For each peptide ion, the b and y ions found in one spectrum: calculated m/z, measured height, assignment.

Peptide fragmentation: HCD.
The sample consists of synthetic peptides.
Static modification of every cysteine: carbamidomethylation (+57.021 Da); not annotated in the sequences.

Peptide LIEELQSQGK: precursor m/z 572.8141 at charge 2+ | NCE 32
BEGIN PEAKS
* 147.113   16 = y1
* 204.134   12 = y2
* 227.175   38 = b2
* 332.193   5 = y3
* 356.218   7 = b3
* 419.225   31 = y4
* 485.261   10 = b4
* 516.272   4 = y9(2+)
* 547.283   19 = y5
* 660.367   23 = y6
* 789.410   25 = y7
* 918.453   100 = y8
* 1031.537   9 = y9
END PEAKS

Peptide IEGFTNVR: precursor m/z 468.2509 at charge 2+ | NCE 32
BEGIN PEAKS
* 175.119   7 = y1
* 243.134   19 = b2
* 274.187   3 = y2
* 300.155   4 = b3
* 318.677   1 = y5(2+)
* 388.230   4 = y3
* 411.709   1 = y7(2+)
* 489.278   13 = y4
* 636.346   6 = y5
* 693.368   100 = y6
* 822.410   47 = y7
END PEAKS

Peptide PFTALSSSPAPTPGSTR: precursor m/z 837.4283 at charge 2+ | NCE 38
BEGIN PEAKS
* 175.119   24 = y1
* 245.128   59 = b2
* 276.167   4 = y2
* 346.176   58 = b3
* 417.213   45 = b4
* 517.273   42 = y5
* 530.297   7 = b5
* 618.321   6 = y6
* 715.368   36 = y15(2+)
* 715.373   36 = y7
* 786.410   9 = y8
* 883.463   100 = y9
* 970.495   33 = y10
* 1057.527   48 = y11
* 1144.559   93 = y12
* 1257.643   30 = y13
* 1328.680   18 = y14
* 1429.728   24 = y15
* 1576.797   5 = y16
END PEAKS

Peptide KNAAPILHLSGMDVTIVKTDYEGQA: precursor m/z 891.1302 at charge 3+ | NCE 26
BEGIN PEAKS
* 218.114   16 = y2
* 385.219   19 = b4
* 423.253   58 = b8(2+)
* 479.795   43 = b9(2+)
* 523.311   30 = b10(2+)
* 617.342   30 = b12(2+)
* 674.856   90 = b13(2+)
* 708.440   26 = b7
* 724.390   100 = b14(2+)
* 774.914   84 = b15(2+)
* 831.456   76 = b16(2+)
* 880.990   36 = b17(2+)
* 911.411   27 = y8
* 1010.479   38 = y9
* 1144.086   21 = y21(2+)
* 1199.128   35 = b22(2+)
* 1224.611   35 = y11
END PEAKS

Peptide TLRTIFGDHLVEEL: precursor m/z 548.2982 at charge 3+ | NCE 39
BEGIN PEAKS
* 132.102   60 = y1
* 186.124   1 = b3(2+)
* 215.139   3 = b2
* 236.648   1 = b4(2+)
* 261.145   1 = y2
* 366.724   1 = b6(2+)
* 371.240   4 = b3
* 452.748   3 = b8(2+)
* 472.288   4 = b4
* 521.277   100 = b9(2+)
* 577.819   19 = b10(2+)
* 585.372   7 = b5
* 627.354   5 = b11(2+)
* 691.875   4 = b12(2+)
* 732.440   4 = b6
* 756.396   1 = b13(2+)
* 789.462   3 = b7
* 904.489   79 = b8
* 1041.548   11 = b9
* 1154.632   1 = b10
END PEAKS

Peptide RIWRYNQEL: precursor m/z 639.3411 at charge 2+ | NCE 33
BEGIN PEAKS
* 132.102   21 = y1
* 270.192   26 = b2
* 306.690   26 = b4(2+)
* 388.222   16 = b5(2+)
* 445.243   40 = b6(2+)
* 456.272   29 = b3
* 509.272   38 = b7(2+)
* 573.794   100 = b8(2+)
* 612.373   11 = b4
* 775.436   7 = b5
* 822.410   10 = y6
* 1008.490   72 = y7
* 1121.574   65 = y8
END PEAKS

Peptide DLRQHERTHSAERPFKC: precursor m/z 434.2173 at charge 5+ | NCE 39
BEGIN PEAKS
* 179.048   100 = y1
* 229.118   5 = b2
* 257.143   2 = b4(2+)
* 276.136   3 = y4(2+)
* 307.143   14 = y2
* 325.672   5 = b5(2+)
* 354.187   5 = y5(2+)
* 385.219   24 = b3
* 390.193   3 = b6(2+)
* 391.867   4 = b9(3+)
* 418.708   3 = y6(2+)
* 420.878   7 = b10(3+)
* 454.212   12 = y3
* 468.244   12 = b7(2+)
* 497.742   7 = y8(2+)
* 513.278   11 = b4
* 518.768   5 = b8(2+)
* 539.605   5 = b13(3+)
* 551.265   11 = y4
* 552.267   5 = y13(3+)
* 587.297   7 = b9(2+)
* 616.796   7 = y10(2+)
* 650.337   6 = b5
* 666.332   4 = b11(2+)
* 707.366   4 = y5
* 759.368   4 = y12(2+)
* 836.408   5 = y6
* 994.477   4 = y8
END PEAKS

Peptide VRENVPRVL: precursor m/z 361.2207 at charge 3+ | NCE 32
BEGIN PEAKS
* 132.102   1 = y1
* 231.170   1 = y2
* 242.666   4 = y4(2+)
* 250.135   1 = b4(2+)
* 256.177   5 = b2
* 385.219   9 = b3
* 387.271   6 = y3
* 426.246   2 = b7(2+)
* 484.324   100 = y4
* 491.793   1 = y8(2+)
* 499.262   84 = b4
* 583.393   1 = y5
* 598.331   1 = b5
* 695.383   1 = b6
END PEAKS

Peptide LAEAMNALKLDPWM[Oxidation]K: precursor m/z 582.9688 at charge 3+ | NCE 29
BEGIN PEAKS
* 147.113   15 = y1
* 185.128   63 = b2
* 294.148   15 = y2
* 314.171   9 = b3
* 385.208   4 = b4
* 467.247   2 = y7(2+)
* 480.228   3 = y3
* 523.789   5 = y8(2+)
* 577.280   99 = y4
* 616.329   12 = y10(2+)
* 630.292   4 = b6
* 681.849   20 = y11(2+)
* 692.307   9 = y5
* 701.329   4 = b7
* 717.368   51 = y12(2+)
* 727.379   2 = b13(2+)
* 781.889   99 = y13(2+)
* 805.391   14 = y6
* 817.407   100 = y14(2+)
* 933.486   12 = y7
* 942.508   2 = b9
* 1046.570   8 = y8
* 1117.607   5 = y9
* 1231.650   5 = y10
END PEAKS